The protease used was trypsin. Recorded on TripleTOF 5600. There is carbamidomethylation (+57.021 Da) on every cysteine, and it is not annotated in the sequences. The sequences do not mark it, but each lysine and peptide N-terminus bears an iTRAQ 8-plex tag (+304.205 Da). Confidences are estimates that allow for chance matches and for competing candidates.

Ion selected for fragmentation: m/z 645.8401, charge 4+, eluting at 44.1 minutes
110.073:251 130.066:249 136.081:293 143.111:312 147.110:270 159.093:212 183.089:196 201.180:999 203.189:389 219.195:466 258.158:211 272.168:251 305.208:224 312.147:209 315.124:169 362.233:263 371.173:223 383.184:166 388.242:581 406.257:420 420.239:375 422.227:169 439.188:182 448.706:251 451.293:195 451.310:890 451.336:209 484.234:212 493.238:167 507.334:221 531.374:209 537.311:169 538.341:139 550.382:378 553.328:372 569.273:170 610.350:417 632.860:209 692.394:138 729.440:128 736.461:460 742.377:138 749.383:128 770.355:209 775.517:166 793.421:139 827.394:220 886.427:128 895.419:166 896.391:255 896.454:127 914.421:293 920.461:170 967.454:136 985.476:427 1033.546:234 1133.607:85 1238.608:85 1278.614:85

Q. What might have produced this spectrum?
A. TFGCGSAIASSSLATEWVK 99%

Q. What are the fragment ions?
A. y1 (451.310), y3 (736.461), b7 (985.476), b1 (406.257), b3 (610.350), y2 (550.382), b2 (553.328), b6 (914.421), tag ion (305.208), b5 (827.394), immonium W (159.093), b7-H2O (967.454), a6 (886.427), b10-H2O (1238.608)

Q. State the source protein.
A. Iron-sulfur cluster assembly enzyme ISCU (Iscu, F6T7V8), residues 92 to 110.

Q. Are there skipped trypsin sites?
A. The peptide contains none.